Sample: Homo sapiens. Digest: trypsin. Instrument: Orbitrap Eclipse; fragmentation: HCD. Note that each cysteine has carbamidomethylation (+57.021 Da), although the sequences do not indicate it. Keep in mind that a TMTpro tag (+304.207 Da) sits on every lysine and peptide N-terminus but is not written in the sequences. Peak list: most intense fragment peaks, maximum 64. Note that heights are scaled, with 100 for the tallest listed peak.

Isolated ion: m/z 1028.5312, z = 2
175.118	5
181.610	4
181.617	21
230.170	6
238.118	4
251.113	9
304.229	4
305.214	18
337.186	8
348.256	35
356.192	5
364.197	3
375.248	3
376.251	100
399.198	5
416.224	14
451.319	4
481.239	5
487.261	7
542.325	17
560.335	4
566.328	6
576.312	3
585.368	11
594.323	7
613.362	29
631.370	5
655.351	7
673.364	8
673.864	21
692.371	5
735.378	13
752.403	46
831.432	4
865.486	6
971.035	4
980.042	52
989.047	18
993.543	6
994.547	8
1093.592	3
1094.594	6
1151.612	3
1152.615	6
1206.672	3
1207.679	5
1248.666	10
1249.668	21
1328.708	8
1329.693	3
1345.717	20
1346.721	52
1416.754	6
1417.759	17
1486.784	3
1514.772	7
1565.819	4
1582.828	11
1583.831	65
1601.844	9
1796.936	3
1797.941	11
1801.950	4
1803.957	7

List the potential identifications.
APS[Phospho]APPGTGALPPAAPSGR (99%)

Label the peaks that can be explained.
376.25: b1
752.40: y8
348.26: a1
613.36: b4-98
1345.72: y15
305.21: cleaved tag
542.33: b3-98
416.22: y4
735.38: y8-17
1582.83: y18-98
1248.67: y14
337.19: int(PPAA)
673.36: y15^2
655.35: y7
487.26: y5
865.49: y9
1094.59: y12
993.54: y11
1416.75: y16
175.12: y1
481.24: int(PPGTGA)
399.20: y4-17
1206.67: b11-98
1151.61: y13
576.31: y13^2
1093.59: b10-98